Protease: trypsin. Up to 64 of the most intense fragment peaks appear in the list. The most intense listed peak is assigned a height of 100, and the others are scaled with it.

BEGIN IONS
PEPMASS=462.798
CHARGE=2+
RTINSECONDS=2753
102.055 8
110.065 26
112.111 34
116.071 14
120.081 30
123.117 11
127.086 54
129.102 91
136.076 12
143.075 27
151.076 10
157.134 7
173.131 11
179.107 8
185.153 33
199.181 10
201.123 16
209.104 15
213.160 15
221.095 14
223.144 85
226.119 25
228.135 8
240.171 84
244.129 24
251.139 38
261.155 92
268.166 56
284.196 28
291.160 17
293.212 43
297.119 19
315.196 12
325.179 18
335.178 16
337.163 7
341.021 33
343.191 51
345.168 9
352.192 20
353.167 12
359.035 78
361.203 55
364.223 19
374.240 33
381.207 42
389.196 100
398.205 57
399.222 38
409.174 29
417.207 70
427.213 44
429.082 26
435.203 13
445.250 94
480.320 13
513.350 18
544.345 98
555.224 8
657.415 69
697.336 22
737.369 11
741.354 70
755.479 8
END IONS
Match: (+26)-QLIVAINK
Confidence: moderate, 80%
Not ruled out: nothing close
Explained peaks: y2 261.155; y3 374.240; y4²⁺ 223.144; y5 544.345; b2 268.166; b4 480.320; y1-H2O 129.102; y2-NH3 244.129; b2-NH3 251.139; b3-NH3 364.223; a1 127.086; a2 240.171; int IVA 284.196